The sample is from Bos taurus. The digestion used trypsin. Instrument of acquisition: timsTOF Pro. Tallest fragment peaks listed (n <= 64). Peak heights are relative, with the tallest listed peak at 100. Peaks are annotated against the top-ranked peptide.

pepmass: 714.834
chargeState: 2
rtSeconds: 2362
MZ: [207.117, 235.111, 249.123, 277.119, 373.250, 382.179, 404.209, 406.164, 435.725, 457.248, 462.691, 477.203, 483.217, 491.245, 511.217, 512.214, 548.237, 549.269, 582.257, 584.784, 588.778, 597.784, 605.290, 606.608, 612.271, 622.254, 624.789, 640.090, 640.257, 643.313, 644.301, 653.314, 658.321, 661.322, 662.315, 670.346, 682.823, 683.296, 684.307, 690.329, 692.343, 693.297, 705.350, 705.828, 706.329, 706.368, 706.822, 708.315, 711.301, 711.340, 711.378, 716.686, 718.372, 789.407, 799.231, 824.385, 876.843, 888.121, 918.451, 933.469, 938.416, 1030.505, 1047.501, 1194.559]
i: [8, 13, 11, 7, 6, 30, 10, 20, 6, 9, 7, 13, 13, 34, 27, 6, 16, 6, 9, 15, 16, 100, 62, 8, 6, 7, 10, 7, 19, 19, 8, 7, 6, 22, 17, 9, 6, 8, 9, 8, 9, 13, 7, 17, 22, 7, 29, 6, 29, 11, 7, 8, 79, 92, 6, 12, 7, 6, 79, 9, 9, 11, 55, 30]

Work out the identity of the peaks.
y(4)+: 404.21
y(5)+ +S: 491.25
y(6)+ +N: 605.29
y(7)+ +L: 718.37
y(8)+ +A: 789.41
y(9)+ +E: 918.45
y(10)+ +Q(deam): 1047.50
y(11)+ +F: 1194.56
y(11)++: 597.78
b(2)+ +YA: 235.11
b(3)+ +F: 382.18
b(4)+ +Q(deam): 511.22
b(5)+ +E: 640.26
b(6)+ +A: 711.30
b(7)+ +L: 824.39
b(8)+ +N: 938.42
y(11)-H2O++: 588.78
y(12)-NH3++: 624.79
b(5)-H2O+: 622.25
b(6)-H2O+: 693.30
precursor-H2O++: 705.83
precursor-NH3++: 706.33
internal-FQ(deam)-CO: 249.12
internal-FQ(deam): 277.12

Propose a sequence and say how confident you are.
YAFQ(deam)EALNSAGEK
Confidence in the match: secure, 99%

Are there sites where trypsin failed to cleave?
Count: 0.

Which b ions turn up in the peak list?
b2, b3, b4, b5, b6, b7 and b8.

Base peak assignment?
At m/z 597.784 the ion is y(11)++, which denotes the last 11 residues (FQEALNSAGEK), charge 2+.